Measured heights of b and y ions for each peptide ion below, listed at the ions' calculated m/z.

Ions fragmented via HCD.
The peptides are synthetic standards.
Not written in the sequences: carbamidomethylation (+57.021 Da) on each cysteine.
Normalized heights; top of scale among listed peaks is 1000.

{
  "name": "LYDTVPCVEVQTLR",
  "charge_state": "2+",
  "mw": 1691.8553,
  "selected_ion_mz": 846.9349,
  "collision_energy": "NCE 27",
  "msms": {"175.1190": [9, "y1"],"277.1547": [44, "b2"],"392.1816": [68, "b3"],"493.2293": [77, "b4"],"551.2897": [121, "y9^2+"],"592.2977": [53, "b5"],"600.8239": [13, "y10^2+"],"616.3777": [14, "y5"],"745.4203": [26, "y6"],"844.4887": [14, "y7"],"1004.5193": [19, "y8"],"1101.5721": [1000, "y9"],"1200.6405": [37, "y10"],"1301.6882": [21, "y11"],"1416.7151": [38, "y12"]}
}

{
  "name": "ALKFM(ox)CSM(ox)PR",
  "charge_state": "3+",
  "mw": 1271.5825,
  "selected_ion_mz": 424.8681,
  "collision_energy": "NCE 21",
  "msms": {"136.5895": [3, "y2^2+"],"175.1190": [5, "y1"],"185.1284": [67, "b2"],"253.6232": [4, "y4^2+"],"272.1717": [70, "y2"],"304.1673": [17, "b5^2+"],"333.6385": [6, "y5^2+"],"384.1826": [6, "b6^2+"],"407.1562": [9, "y6^2+"],"419.2071": [59, "y3"],"460.2918": [6, "b4"],"480.6904": [37, "y7^2+"],"506.2391": [46, "y4"],"544.7379": [1000, "y8^2+"],"601.2800": [423, "y9^2+"],"607.3272": [13, "b5"],"666.2698": [41, "y5"],"813.3052": [9, "y6"],"854.3899": [3, "b7"],"960.3736": [21, "y7"]}
}

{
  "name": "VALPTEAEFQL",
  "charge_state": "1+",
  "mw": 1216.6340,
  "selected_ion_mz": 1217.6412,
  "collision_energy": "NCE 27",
  "msms": {"171.1128": [45, "b2"],"260.1605": [64, "y2"],"284.1969": [46, "b3"],"381.2496": [27, "b4"],"407.2289": [77, "y3"],"482.2973": [32, "b5"],"536.2715": [26, "y4"],"607.3086": [54, "y5"],"611.3399": [256, "b6"],"682.3770": [290, "b7"],"736.3512": [55, "y6"],"811.4196": [574, "b8"],"837.3989": [9, "y7"],"934.4517": [1000, "y8"],"958.4880": [375, "b9"],"1047.5356": [272, "y9"],"1086.5466": [266, "b10"]}
}

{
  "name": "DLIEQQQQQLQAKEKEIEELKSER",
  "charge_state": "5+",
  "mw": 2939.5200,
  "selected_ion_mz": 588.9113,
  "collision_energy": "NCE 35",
  "msms": {"175.1190": [332, "y1"],"229.1183": [1000, "b2"],"260.1479": [57, "y4^2+"],"304.1616": [41, "y2"],"316.6899": [224, "y5^2+"],"342.2024": [181, "b3"],"381.2112": [59, "y6^2+"],"391.1936": [345, "y3"],"445.7325": [58, "y7^2+"],"463.9122": [11, "y11^3+"],"471.2449": [60, "b4"],"502.2746": [110, "y8^2+"],"506.6105": [43, "y12^3+"],"519.2885": [263, "y4"],"530.2896": [98, "y13^3+"],"566.7958": [61, "y9^2+"],"572.9757": [71, "y14^3+"],"599.3035": [34, "b5"],"610.6704": [229, "y15^3+"],"630.8433": [83, "y10^2+"],"632.3726": [135, "y5"],"653.3566": [122, "y16^3+"],"684.3638": [60, "b17^3+"],"695.3646": [91, "y11^2+"],"696.0428": [93, "y17^3+"],"727.3780": [121, "b18^3+"],"738.7290": [56, "y18^3+"],"759.4121": [102, "y12^2+"],"761.4152": [132, "y6"],"776.4099": [131, "b13^2+"],"781.4152": [43, "y19^3+"],"794.9307": [148, "y13^2+"],"824.1014": [28, "y20^3+"],"858.9600": [74, "y14^2+"],"867.1156": [24, "y21^3+"],"890.4578": [118, "y7"],"915.5020": [96, "y15^2+"],"979.5313": [41, "y16^2+"],"1003.5419": [56, "y8"],"1043.5605": [17, "y17^2+"],"1107.5898": [17, "y18^2+"],"1132.5845": [14, "y9"]}
}

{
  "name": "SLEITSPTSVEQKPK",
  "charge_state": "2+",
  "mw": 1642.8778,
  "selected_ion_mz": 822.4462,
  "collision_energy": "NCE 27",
  "msms": {"147.1128": [8, "y1"],"201.1234": [276, "b2"],"244.1656": [220, "y2"],"330.1660": [719, "b3"],"372.2605": [83, "y3"],"443.2500": [234, "b4"],"500.3191": [74, "y4"],"507.2849": [74, "y9^2+"],"544.2977": [156, "b5"],"550.8010": [113, "y10^2+"],"601.3248": [161, "y11^2+"],"629.3617": [100, "y5"],"631.3297": [87, "b6"],"657.8668": [309, "y12^2+"],"722.3881": [363, "y13^2+"],"728.4301": [29, "y6"],"778.9302": [44, "y14^2+"],"815.4622": [75, "y7"],"916.5098": [43, "y8"],"1013.5626": [1000, "y9"],"1100.5946": [605, "y10"],"1144.5732": [11, "b11"],"1201.6423": [705, "y11"],"1314.7263": [120, "y12"],"1400.7268": [32, "b13"],"1443.7689": [44, "y13"]}
}

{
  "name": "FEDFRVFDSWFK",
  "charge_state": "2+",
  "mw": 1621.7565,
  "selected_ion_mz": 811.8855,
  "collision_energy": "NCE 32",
  "msms": {"147.1128": [654, "y1"],"277.1183": [118, "b2"],"294.1812": [980, "y2"],"392.1452": [103, "b3"],"480.2605": [108, "y3"],"528.7429": [22, "b8^2+"],"567.2925": [574, "y4"],"572.2589": [40, "b9^2+"],"616.3166": [708, "y9^2+"],"673.8300": [115, "y10^2+"],"682.3195": [73, "y5"],"695.3148": [113, "b5"],"738.3513": [59, "y11^2+"],"794.3832": [110, "b6"],"829.3879": [78, "y6"],"928.4564": [78, "y7"],"941.4516": [100, "b7"],"1056.4785": [1000, "b8"],"1084.5575": [21, "y8"],"1143.5105": [572, "b9"],"1231.6259": [32, "y9"],"1329.5898": [671, "b10"],"1346.6528": [58, "y10"],"1475.6954": [16, "y11"],"1476.6583": [282, "b11"]}
}